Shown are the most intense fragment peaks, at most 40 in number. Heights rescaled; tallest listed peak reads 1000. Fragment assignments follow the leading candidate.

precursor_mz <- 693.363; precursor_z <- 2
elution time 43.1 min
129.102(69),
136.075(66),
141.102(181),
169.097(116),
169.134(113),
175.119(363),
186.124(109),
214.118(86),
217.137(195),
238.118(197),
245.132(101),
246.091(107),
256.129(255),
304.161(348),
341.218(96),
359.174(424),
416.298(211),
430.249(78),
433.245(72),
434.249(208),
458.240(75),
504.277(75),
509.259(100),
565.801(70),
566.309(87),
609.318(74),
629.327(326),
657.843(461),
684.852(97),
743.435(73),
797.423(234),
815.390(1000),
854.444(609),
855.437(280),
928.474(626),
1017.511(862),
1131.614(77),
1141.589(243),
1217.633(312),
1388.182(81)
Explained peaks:
175.119  y1 +R
416.298  y3 +IK
797.423  y6 +HED
854.444  y7 +G
1017.511  y8 +Y
509.259  y8^2
565.801  y9^2 +I
1217.633  y10 +S
609.318  y10^2
657.843  y11^2 +P
169.097  b2 +AP
256.129  b3 +S
238.118  b3-18
141.102  a2
684.852  precursor-17^2
136.075  Y immonium
Top candidate: APSIYGHEDIKR
ID confidence: near certain, 99%
Molecular formula: C61H96N18O19
Monoisotopic mass: 1384.7099 Da
Intensity explained: 46%
Protein's organism: Homo sapiens

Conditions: The sample was sourced from Homo sapiens. Precursors were fragmented using HCD.